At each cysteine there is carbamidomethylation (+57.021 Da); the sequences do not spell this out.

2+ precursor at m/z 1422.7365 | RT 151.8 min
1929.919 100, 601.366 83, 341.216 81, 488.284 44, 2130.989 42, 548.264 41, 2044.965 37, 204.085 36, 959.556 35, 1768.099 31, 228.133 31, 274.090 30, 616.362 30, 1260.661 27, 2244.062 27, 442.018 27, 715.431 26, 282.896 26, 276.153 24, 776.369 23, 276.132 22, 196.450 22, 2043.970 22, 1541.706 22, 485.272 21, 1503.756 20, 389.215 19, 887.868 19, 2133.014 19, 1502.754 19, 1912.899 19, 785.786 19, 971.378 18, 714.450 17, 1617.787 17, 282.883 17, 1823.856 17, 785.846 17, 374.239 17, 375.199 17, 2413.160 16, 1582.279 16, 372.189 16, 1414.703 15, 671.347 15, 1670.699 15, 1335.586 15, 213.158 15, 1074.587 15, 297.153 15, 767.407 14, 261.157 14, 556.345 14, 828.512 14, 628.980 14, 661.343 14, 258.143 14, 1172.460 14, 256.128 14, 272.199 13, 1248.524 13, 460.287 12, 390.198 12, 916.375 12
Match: LVQFLLSNPTNDGGQWDMLVNLIEK (prob. 99%)
Mods: none
Molecular formula: C128H202N32O39S
Error: +2.0 ppm
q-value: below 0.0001
Source protein: Bleomycin hydrolase (BLMH, A0A671WIL6)
Species: Sparus aurata
Residues whose order the peaks leave open: L1-V2, P9-N11, G13-Q15, N21-I23, E24-K25
Fragment ions: 276.153 y2; 616.362 y5; 715.431 y6; 828.512 y7; 959.556 y8; 1074.587 y9; 1260.661 y10; 1502.754 y13; 1617.787 y14; 1929.919 y17; 2043.970 y18; 2130.989 y19; 2244.062 y20; 213.158 b2; 341.216 b3; 488.284 b4; 601.366 b5; 714.450 b6; 258.143 y2-H2O; 1912.899 y17-NH3; 460.287 a4; 228.133 internal VQ; 261.157 internal FL; 276.132 internal QF; 374.239 internal FLL; 375.199 internal VQF; 389.215 internal QFL; 1503.756 y13 M+1; 2044.965 y18 M+1

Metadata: Material from Sparus aurata was analysed. Sample conditions: material: skin mucus; treatment: hypoxia. The protein sample was treated with trypsin for digestion. Which instrument? Q Exactive.